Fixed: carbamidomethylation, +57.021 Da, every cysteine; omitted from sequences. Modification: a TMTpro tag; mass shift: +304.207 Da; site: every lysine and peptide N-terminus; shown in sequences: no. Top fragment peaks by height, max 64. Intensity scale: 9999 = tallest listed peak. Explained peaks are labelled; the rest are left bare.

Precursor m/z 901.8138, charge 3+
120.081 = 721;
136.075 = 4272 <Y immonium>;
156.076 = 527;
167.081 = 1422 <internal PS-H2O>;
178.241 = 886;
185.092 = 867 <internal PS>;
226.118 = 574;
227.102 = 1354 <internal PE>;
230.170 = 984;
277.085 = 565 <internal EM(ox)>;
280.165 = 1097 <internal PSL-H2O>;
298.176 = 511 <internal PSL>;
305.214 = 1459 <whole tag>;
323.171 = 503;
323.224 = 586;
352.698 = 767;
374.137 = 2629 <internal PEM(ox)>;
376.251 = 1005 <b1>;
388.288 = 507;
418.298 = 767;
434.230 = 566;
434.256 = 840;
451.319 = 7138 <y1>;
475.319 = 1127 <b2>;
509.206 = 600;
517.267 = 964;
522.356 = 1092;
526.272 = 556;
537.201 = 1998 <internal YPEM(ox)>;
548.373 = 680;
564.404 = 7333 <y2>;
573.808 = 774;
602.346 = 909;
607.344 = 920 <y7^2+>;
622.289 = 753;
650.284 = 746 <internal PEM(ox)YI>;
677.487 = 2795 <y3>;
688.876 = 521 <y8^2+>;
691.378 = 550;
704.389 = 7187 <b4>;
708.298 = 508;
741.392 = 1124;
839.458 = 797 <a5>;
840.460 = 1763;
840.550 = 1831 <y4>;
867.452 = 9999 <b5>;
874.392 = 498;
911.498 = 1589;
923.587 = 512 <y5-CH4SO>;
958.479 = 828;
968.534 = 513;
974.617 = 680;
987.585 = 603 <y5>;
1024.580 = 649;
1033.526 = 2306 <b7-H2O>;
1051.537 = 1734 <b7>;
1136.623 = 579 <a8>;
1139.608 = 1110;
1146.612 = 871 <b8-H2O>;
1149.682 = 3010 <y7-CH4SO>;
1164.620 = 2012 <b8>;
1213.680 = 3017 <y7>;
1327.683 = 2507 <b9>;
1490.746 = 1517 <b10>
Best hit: AVNDYPSLYYPEM(ox)YILK
Certainty: almost certain, 99%
Mods: oxidation on M13
Cleavages seen: 13 of 16
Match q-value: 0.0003
From protein: M-phase inducer phosphatase 2 (CDC25B, P30305)
Order taken from the database: N3-D4, P6-S7, P11-E12

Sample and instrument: Taxon: Homo sapiens. Experimental condition: strain: GSC456; material: glioblastoma stem cells; health: glioblastoma; fraction: 04. Protease used: trypsin. Instrument: Orbitrap Fusion Lumos (fragmentation by HCD).